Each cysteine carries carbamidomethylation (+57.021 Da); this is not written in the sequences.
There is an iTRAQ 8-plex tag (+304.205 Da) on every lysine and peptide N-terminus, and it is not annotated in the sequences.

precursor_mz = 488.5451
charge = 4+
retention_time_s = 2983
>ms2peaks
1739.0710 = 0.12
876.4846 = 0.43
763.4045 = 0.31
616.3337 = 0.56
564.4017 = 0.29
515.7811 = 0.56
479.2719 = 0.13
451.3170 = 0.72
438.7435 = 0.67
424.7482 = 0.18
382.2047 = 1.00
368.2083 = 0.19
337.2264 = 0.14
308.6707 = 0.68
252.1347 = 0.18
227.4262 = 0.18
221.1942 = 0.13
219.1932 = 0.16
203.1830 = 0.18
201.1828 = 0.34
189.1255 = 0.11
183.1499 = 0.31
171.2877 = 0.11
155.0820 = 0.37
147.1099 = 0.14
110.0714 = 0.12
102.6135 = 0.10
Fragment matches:
451.3170,y1 +K
564.4017,y2 +L
479.2719,b2 +SS
616.3337,b3 +H
308.6707,b3²⁺
763.4045,b4 +F
382.2047,b4²⁺
876.4846,b5 +L
438.7435,b5²⁺
515.7811,b7²⁺ +PG
155.0820,internal-PG
252.1347,internal-PGP
110.0714,immonium H
Peptide matches:
  SSHFLPGPLFLK (prob. 99%)
Elemental formula: C80[13C]14H147N21[15N]2O21
Calculated mass: 1950.1552 Da
Precursor mass error: -2.0 ppm
Cleavages seen: 7 of 11
Measured neutral mass: 1950.151 Da
Order taken from the database: S1-S2, P6-G7, P8-F10

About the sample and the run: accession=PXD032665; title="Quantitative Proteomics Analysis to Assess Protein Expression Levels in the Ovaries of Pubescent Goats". The sample was prepared from Capra hircus. Sample details: strain: Anhui white goat; material: ovary; itraq mix: prepubertal and pubertal ovaries. Proteolysis was carried out with trypsin. MS/MS acquired on Q Exactive HF.